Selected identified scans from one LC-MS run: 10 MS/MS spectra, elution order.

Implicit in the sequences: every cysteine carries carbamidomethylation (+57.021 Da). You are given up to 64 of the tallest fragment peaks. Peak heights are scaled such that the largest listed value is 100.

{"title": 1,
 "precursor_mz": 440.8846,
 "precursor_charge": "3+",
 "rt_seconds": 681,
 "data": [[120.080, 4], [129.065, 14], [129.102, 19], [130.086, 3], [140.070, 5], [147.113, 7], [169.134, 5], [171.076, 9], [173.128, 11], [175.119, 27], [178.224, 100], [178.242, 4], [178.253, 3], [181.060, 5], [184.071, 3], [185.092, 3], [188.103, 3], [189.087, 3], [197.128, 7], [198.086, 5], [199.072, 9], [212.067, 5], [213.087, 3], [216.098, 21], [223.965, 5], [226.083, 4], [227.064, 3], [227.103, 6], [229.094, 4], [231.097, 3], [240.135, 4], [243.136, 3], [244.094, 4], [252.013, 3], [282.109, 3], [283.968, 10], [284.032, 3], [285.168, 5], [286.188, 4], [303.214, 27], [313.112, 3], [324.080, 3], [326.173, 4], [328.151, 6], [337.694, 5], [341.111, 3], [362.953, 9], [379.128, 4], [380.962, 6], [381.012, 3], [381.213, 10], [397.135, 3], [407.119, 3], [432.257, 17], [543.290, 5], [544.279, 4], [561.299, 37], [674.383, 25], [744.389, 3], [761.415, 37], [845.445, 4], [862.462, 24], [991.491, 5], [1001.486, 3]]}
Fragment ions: int(TS-18) 171.076; y1 175.119; a2 188.103; int(TS) 189.087; b2-18 198.086; b2-17 199.072; int(ET-18) 213.087; b2 216.098; int(NE-18) 226.083; int(NN) 229.094; int(ET) 231.097; int(LE) 243.136; int(NE) 244.094; y2-17 286.188; y2 303.214; b3-17 313.112; y5(2+) 337.694; y6(2+) 381.213; y3 432.257; y4-18 543.290; y4 561.299; y5 674.383; y6-17 744.389; y6 761.415; y7 862.462
Sequences that fit: {"TNNETSLEEKR": "very strong, 99%"}

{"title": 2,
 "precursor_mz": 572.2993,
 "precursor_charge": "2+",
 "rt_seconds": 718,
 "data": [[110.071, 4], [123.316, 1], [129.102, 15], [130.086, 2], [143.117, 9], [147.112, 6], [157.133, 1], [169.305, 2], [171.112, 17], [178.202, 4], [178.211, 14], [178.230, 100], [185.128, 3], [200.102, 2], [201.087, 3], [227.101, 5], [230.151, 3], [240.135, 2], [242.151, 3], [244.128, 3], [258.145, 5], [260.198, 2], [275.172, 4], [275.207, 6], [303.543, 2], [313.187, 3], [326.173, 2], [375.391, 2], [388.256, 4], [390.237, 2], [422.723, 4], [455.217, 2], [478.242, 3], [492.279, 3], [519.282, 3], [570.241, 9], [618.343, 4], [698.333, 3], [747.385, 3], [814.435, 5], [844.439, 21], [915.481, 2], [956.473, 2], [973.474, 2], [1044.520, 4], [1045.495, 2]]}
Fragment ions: y1-18 129.102; y1-17 130.086; a2 143.117; y1 147.112; b2 171.112; y2 275.207; int(PEV) 326.173; y3 390.237; y7(2+) 422.723; y8-18(2+) 478.242; y4 519.282; int(PEVED) 570.241; y5 618.343; int(PEVEDK) 698.333; y6 747.385; y7 844.439; y8 973.474; y9 1044.520
Sequences that fit: {"VAEPEVEDKK": "very strong, 99%"}

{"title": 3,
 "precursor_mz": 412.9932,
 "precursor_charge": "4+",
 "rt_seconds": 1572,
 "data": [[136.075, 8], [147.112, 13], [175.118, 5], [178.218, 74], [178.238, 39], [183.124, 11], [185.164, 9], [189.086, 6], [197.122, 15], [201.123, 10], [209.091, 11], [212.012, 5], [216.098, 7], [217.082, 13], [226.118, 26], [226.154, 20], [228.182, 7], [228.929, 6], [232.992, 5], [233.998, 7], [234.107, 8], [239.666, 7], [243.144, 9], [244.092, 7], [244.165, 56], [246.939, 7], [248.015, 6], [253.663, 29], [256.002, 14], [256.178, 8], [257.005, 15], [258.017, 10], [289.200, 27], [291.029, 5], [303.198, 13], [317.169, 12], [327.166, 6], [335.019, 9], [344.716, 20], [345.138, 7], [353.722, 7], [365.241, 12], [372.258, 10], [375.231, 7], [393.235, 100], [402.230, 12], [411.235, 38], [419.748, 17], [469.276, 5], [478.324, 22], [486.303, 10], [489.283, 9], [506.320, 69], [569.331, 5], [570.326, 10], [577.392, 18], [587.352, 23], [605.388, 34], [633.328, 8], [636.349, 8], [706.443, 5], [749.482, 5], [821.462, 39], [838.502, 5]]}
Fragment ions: y1 147.112; int(TD-28) 189.086; b3(2+) 197.122; int(VT) 201.123; int(TN) 216.098; int(TD) 217.082; y2-18 226.154; a2 228.182; int(NK) 243.144; int(DQ) 244.092; y2 244.165; b4(2+) 253.663; b2 256.178; b5(2+) 303.198; b6-18(2+) 344.716; int(TDQ) 345.138; b6(2+) 353.722; a3 365.241; y3 372.258; b3-18 375.231; b3 393.235; b7-18(2+) 402.230; b7(2+) 411.235; a4 478.324; y4 486.303; b4 506.320; y5-17 570.326; a5 577.392; y5 587.352; b5 605.388; b6 706.443; b7 821.462
Sequences that fit: {"RVHLVTDQLTNKPK": "very strong, 99%"}

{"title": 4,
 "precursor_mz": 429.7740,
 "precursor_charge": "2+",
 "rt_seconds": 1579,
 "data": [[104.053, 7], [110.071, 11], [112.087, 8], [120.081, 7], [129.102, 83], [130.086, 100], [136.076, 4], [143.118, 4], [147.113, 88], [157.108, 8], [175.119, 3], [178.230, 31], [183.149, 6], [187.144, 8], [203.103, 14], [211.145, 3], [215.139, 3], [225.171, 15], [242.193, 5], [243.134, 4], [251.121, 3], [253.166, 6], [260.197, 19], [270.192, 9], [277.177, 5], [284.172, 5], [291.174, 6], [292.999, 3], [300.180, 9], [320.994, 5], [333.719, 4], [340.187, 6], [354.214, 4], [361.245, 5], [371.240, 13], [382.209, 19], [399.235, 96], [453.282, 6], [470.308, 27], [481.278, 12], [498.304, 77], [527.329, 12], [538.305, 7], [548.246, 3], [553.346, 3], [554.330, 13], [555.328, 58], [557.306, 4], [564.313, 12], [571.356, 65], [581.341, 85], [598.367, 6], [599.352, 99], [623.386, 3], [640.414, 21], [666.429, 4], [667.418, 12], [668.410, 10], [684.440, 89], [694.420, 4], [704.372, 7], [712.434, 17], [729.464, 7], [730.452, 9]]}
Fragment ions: imm R-17 112.087; y1-18 129.102; y1-17 130.086; y1 147.113; int(TL-28) 187.144; int(TL) 215.139; int(IE) 243.134; b2-17 253.166; y2 260.197; b2 270.192; b5-18(2+) 291.174; b5(2+) 300.180; y3 361.245; a3 371.240; b3-17 382.209; b3 399.235; a4 470.308; b4-17 481.278; b4 498.304; a5 571.356; b5-18 581.341; b5 599.352; a6 684.440; b6-18 694.420; b6 712.434
Sequences that fit: {"RIEVTLK": "strong, 95%"}

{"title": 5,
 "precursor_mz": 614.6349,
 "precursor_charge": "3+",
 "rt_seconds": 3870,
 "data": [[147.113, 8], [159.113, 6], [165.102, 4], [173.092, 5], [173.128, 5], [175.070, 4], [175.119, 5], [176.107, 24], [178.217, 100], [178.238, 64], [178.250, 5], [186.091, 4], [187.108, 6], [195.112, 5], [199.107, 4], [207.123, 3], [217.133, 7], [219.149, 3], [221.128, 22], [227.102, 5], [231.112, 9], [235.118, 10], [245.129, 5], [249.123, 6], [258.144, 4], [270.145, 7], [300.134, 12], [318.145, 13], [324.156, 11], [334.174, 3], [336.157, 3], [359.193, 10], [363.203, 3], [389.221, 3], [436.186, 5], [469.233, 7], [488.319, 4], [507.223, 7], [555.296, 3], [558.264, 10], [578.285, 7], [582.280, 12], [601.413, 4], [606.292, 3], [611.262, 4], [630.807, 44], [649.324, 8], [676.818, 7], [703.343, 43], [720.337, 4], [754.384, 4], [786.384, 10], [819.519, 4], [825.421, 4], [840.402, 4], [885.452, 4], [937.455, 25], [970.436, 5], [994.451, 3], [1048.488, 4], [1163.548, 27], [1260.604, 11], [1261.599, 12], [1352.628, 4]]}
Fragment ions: y1 147.113; a2 221.128; b2-18 231.112; b2 249.123; y2-18 258.144; b3-18 318.145; int(PPE) 324.156; int(SVF) 334.174; b3 336.157; y3 436.186; y8(2+) 469.233; y4 507.223; int(PPEPH) 558.264; y10(2+) 582.280; y5 606.292; y11(2+) 630.807; y6 703.343; y7 840.402; y8 937.455; y9-18 1048.488; y10 1163.548; y11 1260.604; y11 13C 1261.599
Sequences that fit: {"FTSVFPPEPHPVACEK": "very strong, 99%"}

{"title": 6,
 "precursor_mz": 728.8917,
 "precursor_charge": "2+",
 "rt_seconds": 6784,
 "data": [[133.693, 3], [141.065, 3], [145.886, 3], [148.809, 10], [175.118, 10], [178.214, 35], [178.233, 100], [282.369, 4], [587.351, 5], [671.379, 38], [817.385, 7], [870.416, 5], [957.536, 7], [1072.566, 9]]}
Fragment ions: y1 175.118; y5 587.351; y11(2+) 671.379; y8 957.536; y9 1072.566
Sequences that fit: {"DIRDQLEGLLER": "strong, 90%"}

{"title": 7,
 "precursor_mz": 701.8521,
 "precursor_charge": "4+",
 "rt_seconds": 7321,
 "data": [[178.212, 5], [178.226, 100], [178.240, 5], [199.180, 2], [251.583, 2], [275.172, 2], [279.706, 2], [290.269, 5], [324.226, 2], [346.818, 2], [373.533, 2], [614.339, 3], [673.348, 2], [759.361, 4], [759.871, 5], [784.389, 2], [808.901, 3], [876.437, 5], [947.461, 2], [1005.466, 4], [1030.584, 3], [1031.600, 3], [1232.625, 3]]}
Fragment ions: y5 614.339; y11(2+) 673.348; y13(2+) 759.361; b8 784.389; y14(2+) 808.901; y7 876.437; b9 947.461; y8 1005.466; y10 1232.625
Sequences that fit: {"LSGQPSDVYQIVGDLNLEFDSSHRK": "strong, 90%"}

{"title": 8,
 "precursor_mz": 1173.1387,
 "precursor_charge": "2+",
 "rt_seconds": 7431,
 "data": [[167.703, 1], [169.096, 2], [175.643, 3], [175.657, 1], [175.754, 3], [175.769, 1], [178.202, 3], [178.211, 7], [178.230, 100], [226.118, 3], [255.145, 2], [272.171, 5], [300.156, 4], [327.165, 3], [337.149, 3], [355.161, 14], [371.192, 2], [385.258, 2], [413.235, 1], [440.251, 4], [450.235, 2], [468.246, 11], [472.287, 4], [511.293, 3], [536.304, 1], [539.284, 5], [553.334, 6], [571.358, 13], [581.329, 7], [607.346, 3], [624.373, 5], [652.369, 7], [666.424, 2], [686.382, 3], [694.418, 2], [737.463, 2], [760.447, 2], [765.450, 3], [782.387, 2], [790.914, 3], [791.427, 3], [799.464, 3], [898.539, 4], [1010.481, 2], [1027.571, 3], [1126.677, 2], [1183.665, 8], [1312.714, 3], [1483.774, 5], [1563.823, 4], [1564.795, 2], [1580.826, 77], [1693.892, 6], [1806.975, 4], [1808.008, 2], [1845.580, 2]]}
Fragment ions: int(AP) 169.096; int(PAG) 226.118; y2-17 255.145; y2 272.171; int(GEL) 300.156; int(PAGE) 355.161; int(AGEL) 371.192; y3 385.258; int(PAGEL) 468.246; y4 472.287; b6 539.284; y5 571.358; int(PAGELL) 581.329; a7 624.373; b7 652.369; y6 686.382; b8 765.450; y15(2+) 790.914; y7 799.464; y8 898.539; y9 1027.571; y11 1183.665; y12 1312.714; y14 1483.774; y15-17 1563.823; y15 1580.826; y16 1693.892; y17 1806.975
Sequences that fit: {"LAPAGELLPGNEGVEVIDVSIPR": "very strong, 99%"}

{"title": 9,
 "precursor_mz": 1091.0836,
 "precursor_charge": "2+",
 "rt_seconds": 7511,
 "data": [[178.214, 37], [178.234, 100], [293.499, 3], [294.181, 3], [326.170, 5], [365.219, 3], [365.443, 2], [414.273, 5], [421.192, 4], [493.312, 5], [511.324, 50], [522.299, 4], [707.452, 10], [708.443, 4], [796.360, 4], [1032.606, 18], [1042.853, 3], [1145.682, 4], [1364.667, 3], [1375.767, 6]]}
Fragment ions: int(PVP) 294.181; int(PLD) 326.170; int(PPVA) 365.219; y4 414.273; int(CFI) 421.192; y5 511.324; y7 707.452; y10 1032.606; y11 1145.682; y13 1375.767
Sequences that fit: {"LNSACFIETIPLDPVPPVAK": "strong, 90%"}

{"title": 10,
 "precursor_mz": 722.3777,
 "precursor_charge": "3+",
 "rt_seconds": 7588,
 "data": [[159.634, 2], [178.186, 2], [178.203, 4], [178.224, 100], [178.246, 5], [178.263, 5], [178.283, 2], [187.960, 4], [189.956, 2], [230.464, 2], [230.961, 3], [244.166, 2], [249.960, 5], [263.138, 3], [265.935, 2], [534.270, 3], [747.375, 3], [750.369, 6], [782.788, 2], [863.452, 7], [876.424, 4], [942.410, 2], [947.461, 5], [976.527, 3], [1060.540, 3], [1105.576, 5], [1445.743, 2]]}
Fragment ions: y4 534.270; y6 747.375; b6 750.369; b7 863.452; y7 876.424; y8 947.461; b8 976.527; y9 1060.540; b9 1105.576
Sequences that fit: {"KISEYEIIEIAENVCNLK": "strong, 90%"}

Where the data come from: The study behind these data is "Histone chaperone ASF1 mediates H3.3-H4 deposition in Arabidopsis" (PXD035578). The analysed material came from Arabidopsis thaliana. Sample conditions: strain: Col-0; method: IP-MS, 140 min gradient, Orbitrap. Protease used: trypsin. Acquired with HCD fragmentation.